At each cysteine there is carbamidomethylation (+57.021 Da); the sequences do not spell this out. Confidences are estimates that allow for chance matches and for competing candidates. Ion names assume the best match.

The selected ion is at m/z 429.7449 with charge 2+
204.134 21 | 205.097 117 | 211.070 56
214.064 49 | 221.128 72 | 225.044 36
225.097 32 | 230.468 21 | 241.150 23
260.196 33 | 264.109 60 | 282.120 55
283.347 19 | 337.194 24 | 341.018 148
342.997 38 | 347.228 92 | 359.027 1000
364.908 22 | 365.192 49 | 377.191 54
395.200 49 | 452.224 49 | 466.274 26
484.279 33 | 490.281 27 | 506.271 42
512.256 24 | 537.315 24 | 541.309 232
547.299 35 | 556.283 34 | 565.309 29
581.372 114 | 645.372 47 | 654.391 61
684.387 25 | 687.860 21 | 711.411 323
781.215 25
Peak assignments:
ion	m/z
y2 +IK	260.196
y3 +S	347.228
y4 +H	484.279
y5 +G	541.309
y6 +I	654.391
y7 +G	711.411
b2 +FG	205.097
b5 +IGH	512.256
y4-H2O	466.274
GHS-H2O internal	264.109
GHS internal	282.120
GIGH internal	365.192
IGHS internal	395.200
Shortlist:
* FGIGHSIK (prob. 65%)
* FGLGHSIK (prob. 35%)
Measured neutral mass: 857.475 Da

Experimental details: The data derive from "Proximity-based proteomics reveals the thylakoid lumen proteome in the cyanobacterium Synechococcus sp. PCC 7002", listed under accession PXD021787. Organisms in this study: Synechococcus sp. and Picosynechococcus sp. PCC 7002. Sample details: strain: PCC 7002; material: cells; medium: A+ medium, 37 °C, continuous light; treatment: biotin-phenol 2.5 mM 30 min then H2O2 10 mM 1 min (APEX2 labelling); extract: streptavidin enrichment of biotinylated proteins, on-bead trypsin digest. The digest was prepared with trypsin. Instrument | Q Exactive HF-X. Charge deconvolution was applied to those fragments whose charge was readable.